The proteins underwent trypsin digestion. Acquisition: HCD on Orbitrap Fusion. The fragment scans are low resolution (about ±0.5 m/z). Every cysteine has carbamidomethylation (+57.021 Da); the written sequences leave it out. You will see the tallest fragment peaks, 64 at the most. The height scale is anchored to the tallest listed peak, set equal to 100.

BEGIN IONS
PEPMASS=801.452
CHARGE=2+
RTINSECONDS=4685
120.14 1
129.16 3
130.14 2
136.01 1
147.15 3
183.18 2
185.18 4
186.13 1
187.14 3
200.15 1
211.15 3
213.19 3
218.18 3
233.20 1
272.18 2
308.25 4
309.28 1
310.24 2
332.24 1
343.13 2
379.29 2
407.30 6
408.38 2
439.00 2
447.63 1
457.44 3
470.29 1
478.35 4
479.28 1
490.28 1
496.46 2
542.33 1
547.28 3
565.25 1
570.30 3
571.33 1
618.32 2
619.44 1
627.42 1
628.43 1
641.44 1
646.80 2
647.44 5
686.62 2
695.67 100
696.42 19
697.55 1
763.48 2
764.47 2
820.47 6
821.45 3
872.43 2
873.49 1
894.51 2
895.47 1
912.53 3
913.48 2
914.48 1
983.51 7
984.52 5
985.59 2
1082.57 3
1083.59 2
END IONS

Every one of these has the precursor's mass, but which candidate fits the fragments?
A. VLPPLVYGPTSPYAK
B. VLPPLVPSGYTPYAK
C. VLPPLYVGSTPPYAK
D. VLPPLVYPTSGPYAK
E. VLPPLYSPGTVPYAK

Answer: A
Matched fragment ions of the b and y series: 14 for A, 11 for B, 11 for C, 12 for D and 9 for E.

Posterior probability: 99%
Fragment matches: y1 +K 147.15, y2 +A 218.18, y4 +PY 478.35, y7 +PTS 763.48, y8 +G 820.47, y9 +Y 983.51, y10 +V 1082.57, y12++ +PL 646.80, y13++ +P 695.67, b2 +VL 213.19, b3 +P 310.24, b4 +P 407.30, y1-H2O 129.16, y5-H2O 547.28, a2 185.18, a4 379.29, b4 isotope 408.38, y4 isotope 479.28, y9 isotope 984.52, y10 isotope 1083.59